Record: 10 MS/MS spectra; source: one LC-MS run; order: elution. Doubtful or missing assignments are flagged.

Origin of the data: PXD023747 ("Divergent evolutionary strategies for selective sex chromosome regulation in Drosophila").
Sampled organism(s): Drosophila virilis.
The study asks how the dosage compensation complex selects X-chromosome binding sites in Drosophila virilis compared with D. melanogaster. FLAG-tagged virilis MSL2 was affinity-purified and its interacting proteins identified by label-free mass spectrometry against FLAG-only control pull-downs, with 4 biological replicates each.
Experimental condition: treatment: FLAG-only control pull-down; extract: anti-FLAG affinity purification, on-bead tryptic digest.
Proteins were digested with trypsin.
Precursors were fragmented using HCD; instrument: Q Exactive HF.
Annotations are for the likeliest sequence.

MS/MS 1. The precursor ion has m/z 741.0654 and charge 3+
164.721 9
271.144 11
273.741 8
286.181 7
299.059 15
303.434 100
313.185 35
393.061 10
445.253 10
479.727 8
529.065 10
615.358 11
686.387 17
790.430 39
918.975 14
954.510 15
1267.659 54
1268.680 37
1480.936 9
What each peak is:
445.253 → y4
615.358 → y6 +AV
686.387 → y7 +A
1267.659 → y12
790.430 → y15^2+ +PSK
918.975 → y18^2+ +AAD
954.510 → y19^2+ +A
313.185 → b3 +LAQ
Possible identities:
1. LAQAAADPSKPDQQLAAVQAAR as its M+1 isotope [90%]

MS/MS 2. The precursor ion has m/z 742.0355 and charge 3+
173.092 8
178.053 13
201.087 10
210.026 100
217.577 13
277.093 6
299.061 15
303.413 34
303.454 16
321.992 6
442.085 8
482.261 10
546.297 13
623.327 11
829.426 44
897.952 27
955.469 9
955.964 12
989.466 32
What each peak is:
546.297 → y5
829.426 → y7 +PW
989.466 → y8 +C[+57.0215]
623.327 → y10^2+ +KK
897.952 → y15^2+
955.469 → y16^2+ +D
201.087 → b2 +EA
173.092 → a2
955.964 → y16^2+ 13C
Possible identities:
1. EAIDGTYIDKKC[+57.0215]PWTGNVR as its M+1 isotope [90%]

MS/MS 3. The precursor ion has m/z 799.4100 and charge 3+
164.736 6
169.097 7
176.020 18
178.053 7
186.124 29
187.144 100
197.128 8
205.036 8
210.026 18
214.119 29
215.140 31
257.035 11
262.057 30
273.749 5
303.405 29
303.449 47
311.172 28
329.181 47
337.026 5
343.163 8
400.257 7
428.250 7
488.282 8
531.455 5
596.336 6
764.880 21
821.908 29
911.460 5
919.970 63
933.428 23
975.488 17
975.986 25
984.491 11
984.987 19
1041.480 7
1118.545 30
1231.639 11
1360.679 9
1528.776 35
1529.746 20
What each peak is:
488.282 → y4
933.428 → y8
1118.545 → y10 +GK
1231.639 → y11 +I
1360.679 → y12 +E
1528.776 → y14 +PA
764.880 → y14^2+
821.908 → y15^2+ +N
919.970 → y17^2+ +PV
984.491 → y18^2+ +E
215.140 → b2 +TI
329.181 → b3 +N
428.250 → b4 +V
911.460 → y17-17^2+
975.488 → y18-18^2+
975.986 → y18-17^2+
197.128 → b2-18
311.172 → b3-18
187.144 → a2
400.257 → a4
169.097 → PA internal
186.124 → GK internal
214.119 → NV internal
343.163 → NVE internal
984.987 → y18^2+ 13C
Possible identities:
1. TINVEPVNPAEIGKSENDNNLK as its M+1 isotope [99%]

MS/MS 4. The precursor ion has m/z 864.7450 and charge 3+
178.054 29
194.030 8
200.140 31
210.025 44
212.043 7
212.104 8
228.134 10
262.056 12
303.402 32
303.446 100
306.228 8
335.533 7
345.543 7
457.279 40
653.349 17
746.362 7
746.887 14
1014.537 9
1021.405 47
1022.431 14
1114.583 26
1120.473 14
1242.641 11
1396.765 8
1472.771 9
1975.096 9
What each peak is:
457.279 → y4
746.362 → y6 +EC[+57.0215]
1021.405 → y8 +C[+57.0215]D
1120.473 → y9 +V
228.134 → b2 +NL
1114.583 → b10
1242.641 → b11 +Q
200.140 → a2
212.104 → GPG internal
Possible identities:
1. NLGPGRFQMIQQTVC[+57.0215]DEC[+57.0215]PNVK as its M+1 isotope [90%]

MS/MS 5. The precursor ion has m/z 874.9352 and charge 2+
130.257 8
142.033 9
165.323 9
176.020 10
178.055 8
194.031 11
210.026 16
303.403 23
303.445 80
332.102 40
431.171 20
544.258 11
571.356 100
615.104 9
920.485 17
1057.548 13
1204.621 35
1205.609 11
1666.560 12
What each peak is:
571.356 → y5
920.485 → y8 +SFD
1057.548 → y9 +H
1204.621 → y10 +F
332.102 → b3 +C[+57.0215]GN
431.171 → b4 +V
544.258 → b5 +I
Possible identities:
1. C[+57.0215]GNVIFHSFDPVTVR as its M+1 isotope [90%]

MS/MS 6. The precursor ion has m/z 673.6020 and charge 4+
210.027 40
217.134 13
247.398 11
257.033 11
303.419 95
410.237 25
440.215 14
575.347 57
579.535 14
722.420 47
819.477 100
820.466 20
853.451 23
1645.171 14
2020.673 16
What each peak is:
575.347 → y5
722.420 → y6 +F
819.477 → y7 +P
410.237 → y7^2+
853.451 → y16^2+
440.215 → PNLD internal
Possible identities:
1. MPNLDSVQVGGTHSKYGVPFSSILR as its M+2 isotope [60%]

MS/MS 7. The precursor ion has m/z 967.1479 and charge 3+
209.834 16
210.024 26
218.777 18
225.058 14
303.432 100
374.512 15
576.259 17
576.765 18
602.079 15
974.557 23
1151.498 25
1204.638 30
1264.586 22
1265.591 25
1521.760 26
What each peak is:
974.557 → y9
1204.638 → y11 +TE
1521.760 → y14 +DDS
1151.498 → b10
576.259 → b10^2+
1264.586 → b11 +L
576.765 → b10^2+ 13C
1265.591 → b11 13C
Possible identities:
1. RAMTYEEAQALIDDSTETGEIAKSLR as its M+1 isotope [60%]

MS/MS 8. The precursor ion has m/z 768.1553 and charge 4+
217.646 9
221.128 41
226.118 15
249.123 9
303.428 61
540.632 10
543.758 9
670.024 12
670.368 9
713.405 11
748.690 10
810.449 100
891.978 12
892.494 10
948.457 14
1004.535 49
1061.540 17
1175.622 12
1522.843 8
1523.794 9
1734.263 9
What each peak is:
1175.622 → y10
713.405 → y12^2+ +HL
1522.843 → y13 +P
810.449 → y14^2+ +P
540.632 → y14^3+
891.978 → y15^2+ +Y
1004.535 → y17^2+ +PQ
670.024 → y17^3+
249.123 → b2 +TF
948.457 → b8
1061.540 → b9 +L
221.128 → a2
226.118 → PQ internal
Possible identities:
1. TFENEKQALPQYPPHLSMKELLEGLR as its M+1 isotope [90%]

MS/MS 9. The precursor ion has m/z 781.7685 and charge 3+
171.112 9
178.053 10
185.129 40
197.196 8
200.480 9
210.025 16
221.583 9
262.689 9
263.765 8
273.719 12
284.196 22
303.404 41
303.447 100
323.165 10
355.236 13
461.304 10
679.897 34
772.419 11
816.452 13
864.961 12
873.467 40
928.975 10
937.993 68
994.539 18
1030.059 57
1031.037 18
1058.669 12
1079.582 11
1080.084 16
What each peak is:
679.897 → y12^2+
816.452 → y15^2+ +ASD
873.467 → y16^2+ +N
937.993 → y17^2+ +E
994.539 → y18^2+ +I
1030.059 → y19^2+ +A
1079.582 → y20^2+ +V
185.129 → b2 +AI
284.196 → b3 +V
355.236 → b4 +A
772.419 → y14-17^2+
864.961 → y16-17^2+
928.975 → y17-18^2+
171.112 → VA internal
1080.084 → y20^2+ 13C
Possible identities:
1. AIVAIENASDVFVISSRPIGQR as its M+1 isotope [90%]

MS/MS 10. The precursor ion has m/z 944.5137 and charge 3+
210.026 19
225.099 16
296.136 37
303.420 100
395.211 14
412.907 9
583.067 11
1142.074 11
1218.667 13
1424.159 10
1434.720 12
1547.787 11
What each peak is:
1218.667 → y12
1434.720 → y14 +TD
1547.787 → y15 +L
225.099 → b2 +SH
296.136 → b3 +A
395.211 → b4 +V
Possible identities:
1. SHAVFSVVLTQILTDQATGVSGEKVSR as its M+2 isotope [60%]